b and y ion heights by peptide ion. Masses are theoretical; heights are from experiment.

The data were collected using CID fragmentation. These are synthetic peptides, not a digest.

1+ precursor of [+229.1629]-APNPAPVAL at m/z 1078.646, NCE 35
301.207	0.010 = b(1)
398.260	0.020 = b(2)
399.260	0.130 = y(4)
512.303	0.370 = b(3)
567.350	0.280 = y(6)
609.356	0.110 = b(4)
680.393	1.000 = b(5)
681.393	0.060 = y(7)
777.446	0.040 = b(6)
778.446	0.850 = y(8)
876.514	0.450 = b(7)
947.551	0.630 = b(8)

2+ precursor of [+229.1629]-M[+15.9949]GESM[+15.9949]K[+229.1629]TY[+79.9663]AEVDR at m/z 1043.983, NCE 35
290.146	0.030 = y(2)
377.206	0.100 = b(1)
389.214	0.150 = y(3)
434.227	0.110 = b(2)
467.189	0.020 = y(7)++
518.257	0.090 = y(4)
563.270	0.410 = b(3)
589.294	0.240 = y(5)
645.818	0.030 = y(8)++
650.302	0.120 = b(4)
719.336	0.130 = y(9)++
749.840	0.010 = b(8)++
762.852	0.080 = y(10)++
785.358	0.030 = b(9)++
797.337	0.220 = b(5)
827.373	0.100 = y(11)++
832.324	0.120 = y(6)
849.880	0.100 = b(10)++
855.884	0.090 = y(12)++
899.414	0.230 = b(11)++
933.371	0.440 = y(7)
956.927	0.650 = b(12)++
1154.595	0.140 = b(6)
1255.643	0.120 = b(7)
1290.629	0.170 = y(8)
1437.665	0.030 = y(9)
1498.672	0.040 = b(8)
1524.697	0.310 = y(10)
1653.739	0.010 = y(11)
1698.752	0.180 = b(10)
1710.761	0.100 = y(12)
1797.820	0.220 = b(11)
1912.847	1.000 = b(12)

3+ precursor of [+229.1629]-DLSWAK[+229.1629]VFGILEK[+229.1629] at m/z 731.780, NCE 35
345.197	0.200 = b(1)
376.276	0.260 = y(1)
458.281	0.090 = b(2)
505.318	0.220 = y(2)
545.313	0.120 = b(3)
580.347	0.810 = b(6)++
618.402	0.390 = y(3)
629.882	0.840 = b(7)++
696.455	0.200 = y(8)++
703.416	0.820 = b(8)++
788.508	1.000 = y(5)
802.430	0.110 = b(5)
825.013	0.140 = y(10)++
845.011	0.330 = b(11)++
868.529	0.290 = y(11)++
909.532	0.390 = b(12)++
925.071	0.410 = y(12)++
935.576	0.430 = y(6)
1034.645	0.140 = y(7)
1159.688	0.020 = b(6)
1258.756	0.020 = b(7)
1405.824	0.020 = b(8)
1462.846	0.010 = b(9)
1575.930	0.010 = b(10)
1689.014	0.010 = b(11)